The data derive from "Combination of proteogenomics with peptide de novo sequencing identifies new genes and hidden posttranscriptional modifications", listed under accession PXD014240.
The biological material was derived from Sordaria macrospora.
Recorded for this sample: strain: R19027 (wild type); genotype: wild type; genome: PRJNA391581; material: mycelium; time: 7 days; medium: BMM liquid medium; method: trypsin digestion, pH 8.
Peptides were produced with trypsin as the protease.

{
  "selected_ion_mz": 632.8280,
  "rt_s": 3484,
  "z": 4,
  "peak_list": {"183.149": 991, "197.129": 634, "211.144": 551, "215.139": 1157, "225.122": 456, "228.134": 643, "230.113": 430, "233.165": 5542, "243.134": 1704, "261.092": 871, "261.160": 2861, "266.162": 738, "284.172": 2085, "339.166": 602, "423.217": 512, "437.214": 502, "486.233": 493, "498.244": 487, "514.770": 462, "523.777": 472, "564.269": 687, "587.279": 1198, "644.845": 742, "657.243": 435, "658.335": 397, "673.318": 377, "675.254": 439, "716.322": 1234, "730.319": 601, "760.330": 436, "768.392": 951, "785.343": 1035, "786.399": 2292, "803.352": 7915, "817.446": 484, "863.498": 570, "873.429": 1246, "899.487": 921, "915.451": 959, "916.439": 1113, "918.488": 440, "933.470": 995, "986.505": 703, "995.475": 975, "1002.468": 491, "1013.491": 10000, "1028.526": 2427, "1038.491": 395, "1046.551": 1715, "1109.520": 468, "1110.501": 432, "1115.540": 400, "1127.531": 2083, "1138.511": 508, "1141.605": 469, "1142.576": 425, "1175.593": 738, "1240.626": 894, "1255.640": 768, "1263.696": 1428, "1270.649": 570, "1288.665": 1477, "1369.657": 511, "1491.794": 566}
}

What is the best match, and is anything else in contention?
IFLEKDATQIEINPLSETSDHK (0.99)

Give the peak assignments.
y2+ = 284.172 | y4+ = 486.233 | y5+ = 587.279 | y6+ = 716.322 | y7+ = 803.352 | y8+ = 916.439 | y9+ = 1013.491 | y10+ = 1127.531 | y10++ = 564.269 | y11+ = 1240.626 | y12+ = 1369.657 | b2+ = 261.160 | b7+ = 817.446 | b8+ = 918.488 | b9+ = 1046.551 | b9++ = 523.777 | b11++ = 644.845 | y2-H2O+ = 266.162 | y7-H2O+ = 785.343 | y9-H2O+ = 995.475 | y9-H2O++ = 498.244 | y10-H2O+ = 1109.520 | y10-NH3+ = 1110.501 | b9-H2O++ = 514.770 | a2+ = 233.165 | int PL-CO = 183.149 | int PL = 211.144 | int LE-CO = 215.139 | int LE-H2O = 225.122 | int IN = 228.134 | int TQ = 230.113 | int LE = 243.134

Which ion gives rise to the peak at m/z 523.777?
The peak at m/z 523.777 is b9++: the first 9 residues (IFLEKDATQ), charge 2+.